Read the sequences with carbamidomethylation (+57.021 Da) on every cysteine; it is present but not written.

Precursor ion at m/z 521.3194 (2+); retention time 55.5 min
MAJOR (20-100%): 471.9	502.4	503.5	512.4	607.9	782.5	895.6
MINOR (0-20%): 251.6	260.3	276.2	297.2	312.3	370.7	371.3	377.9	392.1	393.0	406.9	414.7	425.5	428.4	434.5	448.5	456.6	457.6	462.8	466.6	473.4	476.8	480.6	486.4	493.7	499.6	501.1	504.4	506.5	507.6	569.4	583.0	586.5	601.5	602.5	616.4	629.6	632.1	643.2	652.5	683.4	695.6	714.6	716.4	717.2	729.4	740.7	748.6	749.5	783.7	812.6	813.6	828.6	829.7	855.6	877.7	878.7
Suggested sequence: no confident match

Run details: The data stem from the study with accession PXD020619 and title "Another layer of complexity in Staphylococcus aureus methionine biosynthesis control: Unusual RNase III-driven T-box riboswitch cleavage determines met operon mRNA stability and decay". Derived from Staphylococcus aureus subsp. aureus str. Newman. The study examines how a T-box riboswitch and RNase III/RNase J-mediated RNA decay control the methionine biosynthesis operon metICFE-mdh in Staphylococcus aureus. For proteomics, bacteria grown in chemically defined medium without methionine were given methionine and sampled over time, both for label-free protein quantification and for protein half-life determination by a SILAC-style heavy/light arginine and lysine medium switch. Digestion protease: trypsin. The peptide ions were fragmented by CID. Expect fragment mass errors of up to 0.5 m/z.